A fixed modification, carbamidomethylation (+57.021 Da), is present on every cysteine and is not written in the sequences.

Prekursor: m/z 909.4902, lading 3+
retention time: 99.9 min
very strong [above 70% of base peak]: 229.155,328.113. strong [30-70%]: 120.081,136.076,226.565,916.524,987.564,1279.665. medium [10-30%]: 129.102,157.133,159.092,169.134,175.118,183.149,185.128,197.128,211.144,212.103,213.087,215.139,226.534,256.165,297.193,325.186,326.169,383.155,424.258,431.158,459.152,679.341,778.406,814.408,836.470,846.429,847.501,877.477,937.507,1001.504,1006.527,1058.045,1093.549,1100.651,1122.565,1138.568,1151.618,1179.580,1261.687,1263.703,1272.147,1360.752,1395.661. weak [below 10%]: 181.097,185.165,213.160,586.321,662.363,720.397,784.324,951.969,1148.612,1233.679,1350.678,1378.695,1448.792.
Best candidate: TLVNALAGFNSFDIYIAPVFVALDR
Probability: 90%
Chemical formula: C129H196N30O35; Calculated mass: 2725.4479 Da; Error: +0.3 ppm; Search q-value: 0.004; Protein: Triosephosphate isomerase (tpiA, H9UA75); Location: 14-38; Protein's organism: Fervidobacterium pennivorans; Observed mass: 2725.449 Da; Residues the ladder does not order: T1-L2, V3-L6, A7-D13, P18-V19, F20-D24
Assigned peaks:
ion	m/z
imm(F)	120.081
imm(Y)	136.076
y1	175.118
b2-H2O	197.128
b2	215.139
int. ALA	256.165
y6	720.397
y8	916.524
y9	987.564
y19^2	1058.045
y10	1100.651
y11	1263.703
b13	1350.678

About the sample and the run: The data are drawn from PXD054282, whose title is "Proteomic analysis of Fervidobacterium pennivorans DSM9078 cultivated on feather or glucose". The sample originates from Fervidobacterium pennivorans DSM 9078. Sample conditions: strain: DSM 9078; genome: CP003260. Digestion was done with trypsin. Acquisition was done on Orbitrap Exploris 480.